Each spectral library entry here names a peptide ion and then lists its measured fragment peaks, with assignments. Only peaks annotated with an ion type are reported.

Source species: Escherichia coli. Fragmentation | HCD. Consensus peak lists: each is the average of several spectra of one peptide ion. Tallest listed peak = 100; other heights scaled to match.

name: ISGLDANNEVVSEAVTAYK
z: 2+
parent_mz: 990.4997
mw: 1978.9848
ms2:
  - [240.134, 100, "b3-H2O"]
  - [482.262, 92, "y4"]
  - [868.442, 87, "y8"]
  - [967.509, 84, "y9"]
  - [147.113, 77, "y1"]
  - [136.076, 73, "Y immonium"]
  - [310.177, 63, "y2"]
  - [201.123, 58, "b2"]
  - [373.172, 58, "int. SGLD"]
  - [183.113, 57, "b2-H2O"]
  - [258.145, 57, "b3"]
  - [652.368, 45, "y6"]
  - [381.213, 43, "y3"]
  - [1195.618, 42, "y11"]
  - [1066.579, 39, "y10"]
  - [288.119, 39, "int. SEA"]
  - [286.138, 39, "int. GLD"]
  - [358.135, 38, "int. NNE"]
  - [1423.708, 36, "y13"]
  - [217.083, 36, "int. SE"]
  - [173.129, 36, "a2"]
  - [581.328, 33, "y5"]
Certainty: 99%